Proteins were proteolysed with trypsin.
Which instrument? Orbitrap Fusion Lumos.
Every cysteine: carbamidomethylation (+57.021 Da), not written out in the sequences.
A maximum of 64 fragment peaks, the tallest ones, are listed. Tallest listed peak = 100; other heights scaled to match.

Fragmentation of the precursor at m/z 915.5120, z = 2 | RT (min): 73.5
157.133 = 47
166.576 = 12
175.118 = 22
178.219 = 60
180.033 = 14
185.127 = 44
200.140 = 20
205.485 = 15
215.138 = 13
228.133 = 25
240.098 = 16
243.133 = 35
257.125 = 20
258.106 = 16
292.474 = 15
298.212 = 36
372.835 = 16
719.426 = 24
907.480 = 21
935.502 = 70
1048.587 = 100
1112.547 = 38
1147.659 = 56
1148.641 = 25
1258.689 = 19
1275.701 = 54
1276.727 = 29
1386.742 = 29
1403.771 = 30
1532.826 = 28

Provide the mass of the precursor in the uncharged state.
With 1.00728 as the proton mass, (m/z − 1.00728) × 2 = 1829.009 Da.

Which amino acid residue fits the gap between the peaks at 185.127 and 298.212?
Subtraction gives 113.085, which matches the residue mass of leucine or isoleucine (L/I) (113.084).

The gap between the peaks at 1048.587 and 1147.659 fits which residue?
Observed difference: 99.072. Matching residue: valine (V). Residue mass: 99.068.

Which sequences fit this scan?
AILEQQVLSEELTTKK (firm, 99%)

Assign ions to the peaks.
a2: 157.133
b2: 185.127
int. QV-28: 200.140
int. LT: 215.138
int. QV: 228.133
int. EQ-18: 240.098
int. LE: 243.133
int. QQ: 257.125
int. EQ: 258.106
b3: 298.212
y6: 719.426
y8: 935.502
y9: 1048.587
y10: 1147.659
y11-17: 1258.689
y11: 1275.701
y12-17: 1386.742
y12: 1403.771
y13: 1532.826